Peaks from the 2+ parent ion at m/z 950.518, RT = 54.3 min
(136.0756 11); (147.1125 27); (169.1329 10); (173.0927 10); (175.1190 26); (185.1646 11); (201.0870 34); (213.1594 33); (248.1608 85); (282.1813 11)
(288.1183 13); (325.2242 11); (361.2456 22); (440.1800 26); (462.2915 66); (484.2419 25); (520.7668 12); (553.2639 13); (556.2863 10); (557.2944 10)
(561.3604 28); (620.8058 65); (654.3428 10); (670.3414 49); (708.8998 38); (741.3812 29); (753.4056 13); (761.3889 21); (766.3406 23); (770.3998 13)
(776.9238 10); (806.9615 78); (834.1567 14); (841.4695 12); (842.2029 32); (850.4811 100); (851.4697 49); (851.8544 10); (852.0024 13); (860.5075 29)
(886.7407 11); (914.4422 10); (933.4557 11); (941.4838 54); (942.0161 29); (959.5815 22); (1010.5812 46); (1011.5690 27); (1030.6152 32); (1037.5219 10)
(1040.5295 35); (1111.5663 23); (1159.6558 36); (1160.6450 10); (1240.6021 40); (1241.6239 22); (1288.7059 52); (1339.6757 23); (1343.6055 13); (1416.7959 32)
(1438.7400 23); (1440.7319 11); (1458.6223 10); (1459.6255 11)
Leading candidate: AESPVKEEAVAEVVTITK
ID confidence: 99%
Modifications: none; Chemical formula: C83H142N20O30; Calculated mass: 1899.0201 Da; Share of listed intensity explained: 67%; Bond coverage: 15 of 17; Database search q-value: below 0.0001; Source protein: Neurofilament medium polypeptide (NEFM, P07197); Position in protein: 734-751; Precursor neutral mass: 1899.021 Da
Ions assigned:
147.1125	y1
248.1608	y2
361.2456	y3
462.2915	y4
561.3604	y5
860.5075	y8
959.5815	y9
1030.6152	y10
1159.6558	y11
1288.7059	y12
1416.7959	y13
708.8998	y13(2+)
806.9615	y15(2+)
850.4811	y16(2+)
201.0870	b2
288.1183	b3
484.2419	b5
741.3812	b7
1040.5295	b10
520.7668	b10(2+)
1111.5663	b11
556.2863	b11(2+)
1240.6021	b12
620.8058	b12(2+)
1339.6757	b13
670.3414	b13(2+)
1438.7400	b14
770.3998	b15(2+)
841.4695	y16-H2O(2+)
761.3889	b15-H2O(2+)
173.0927	a2
942.0161	p-NH3(2+)
325.2242	int. PVK
654.3428	int. PVKEEA

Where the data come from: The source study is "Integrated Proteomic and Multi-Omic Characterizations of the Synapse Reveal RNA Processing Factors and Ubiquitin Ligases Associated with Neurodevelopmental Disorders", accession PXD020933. The study's record names Homo sapiens and Mus musculus. Conditions of this sample: strain: hiPSC-derived induced neurons; material: induced neurons; time: 3 weeks; extract: postsynaptic density fraction. The digesting enzyme was trypsin. Instrument = Q Exactive; fragmentation = HCD.